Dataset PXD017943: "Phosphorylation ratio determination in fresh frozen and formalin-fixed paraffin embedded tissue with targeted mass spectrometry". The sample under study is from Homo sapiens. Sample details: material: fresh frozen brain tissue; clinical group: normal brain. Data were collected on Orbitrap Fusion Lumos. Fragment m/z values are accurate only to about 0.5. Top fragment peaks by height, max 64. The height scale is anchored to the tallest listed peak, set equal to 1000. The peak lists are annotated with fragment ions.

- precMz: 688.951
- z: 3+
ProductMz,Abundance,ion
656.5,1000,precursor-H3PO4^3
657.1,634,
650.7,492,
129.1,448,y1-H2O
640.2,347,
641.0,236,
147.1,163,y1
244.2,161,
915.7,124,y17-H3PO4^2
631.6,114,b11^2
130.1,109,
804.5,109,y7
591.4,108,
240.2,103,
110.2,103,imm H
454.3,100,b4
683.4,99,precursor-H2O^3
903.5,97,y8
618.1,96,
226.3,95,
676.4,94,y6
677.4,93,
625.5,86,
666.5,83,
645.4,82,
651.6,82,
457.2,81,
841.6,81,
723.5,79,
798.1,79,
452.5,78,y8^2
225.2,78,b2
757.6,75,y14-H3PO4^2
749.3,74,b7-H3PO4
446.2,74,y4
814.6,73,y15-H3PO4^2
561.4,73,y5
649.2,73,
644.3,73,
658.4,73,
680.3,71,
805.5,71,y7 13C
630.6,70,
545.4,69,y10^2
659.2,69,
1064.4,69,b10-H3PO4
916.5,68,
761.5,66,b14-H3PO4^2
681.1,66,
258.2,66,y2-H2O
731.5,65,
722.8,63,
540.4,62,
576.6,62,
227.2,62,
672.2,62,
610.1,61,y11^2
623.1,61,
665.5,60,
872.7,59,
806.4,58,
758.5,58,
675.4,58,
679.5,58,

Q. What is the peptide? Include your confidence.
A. {"HSDNPS[Phospho]EEGEVKDDGLEK": "strong"}

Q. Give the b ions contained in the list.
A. b2, b4 and b11.

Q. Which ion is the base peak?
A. m/z: 656.5 | Ion: precursor-H3PO4^3 | Description: the whole peptide after loss of phosphoric acid

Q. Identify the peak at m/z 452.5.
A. Peak at m/z 452.5, assigned y8^2: the last 8 residues (VKDDGLEK), charge 2+.

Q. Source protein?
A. Chromodomain-helicase-DNA-binding protein 2 (CHD2, O14647), residues 1368 to 1385.